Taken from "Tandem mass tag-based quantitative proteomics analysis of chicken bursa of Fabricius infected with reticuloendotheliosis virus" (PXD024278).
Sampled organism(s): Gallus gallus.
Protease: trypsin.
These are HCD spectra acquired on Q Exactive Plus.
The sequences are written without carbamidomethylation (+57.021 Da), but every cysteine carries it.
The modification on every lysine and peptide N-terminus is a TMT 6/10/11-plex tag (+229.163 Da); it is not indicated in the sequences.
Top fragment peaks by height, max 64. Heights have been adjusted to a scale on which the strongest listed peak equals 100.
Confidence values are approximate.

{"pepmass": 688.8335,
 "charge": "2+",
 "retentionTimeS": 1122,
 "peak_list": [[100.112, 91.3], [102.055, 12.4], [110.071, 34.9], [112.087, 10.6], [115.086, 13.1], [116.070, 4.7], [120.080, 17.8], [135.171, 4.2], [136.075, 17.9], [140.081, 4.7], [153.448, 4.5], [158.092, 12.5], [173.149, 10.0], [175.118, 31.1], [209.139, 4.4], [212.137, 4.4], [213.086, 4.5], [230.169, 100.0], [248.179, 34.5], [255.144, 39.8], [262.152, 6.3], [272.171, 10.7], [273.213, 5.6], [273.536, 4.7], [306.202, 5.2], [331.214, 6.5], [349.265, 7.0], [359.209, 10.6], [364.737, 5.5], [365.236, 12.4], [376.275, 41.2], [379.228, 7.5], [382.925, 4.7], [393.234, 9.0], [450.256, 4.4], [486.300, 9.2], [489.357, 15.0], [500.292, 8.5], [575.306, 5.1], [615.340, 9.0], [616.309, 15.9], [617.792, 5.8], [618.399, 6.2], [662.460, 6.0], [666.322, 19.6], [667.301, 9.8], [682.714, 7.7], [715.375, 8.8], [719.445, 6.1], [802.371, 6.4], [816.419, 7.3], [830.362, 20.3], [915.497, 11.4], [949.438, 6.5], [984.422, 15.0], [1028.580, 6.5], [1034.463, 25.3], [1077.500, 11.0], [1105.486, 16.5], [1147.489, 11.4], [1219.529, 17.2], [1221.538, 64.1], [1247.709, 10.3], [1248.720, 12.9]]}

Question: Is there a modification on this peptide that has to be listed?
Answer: None.

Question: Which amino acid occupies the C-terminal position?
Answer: Residue: arginine (R).

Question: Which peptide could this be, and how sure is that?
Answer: YGCGYFGAPR [99%]

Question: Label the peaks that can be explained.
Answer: tag ion 230.169 | y2-NH3 255.144 | y1 175.118 | b7 1034.463 | b5 830.362 | imm(Y) 136.075 | imm(F) 120.080 | b8 1105.486 | y9 984.422 | y1-NH3 158.092 | a1 365.236 | a8 1077.500 | y2 272.171 | imm(R-NH3) 112.087 | b4 667.301 | b1 393.234 | a5 802.371 | b2 450.256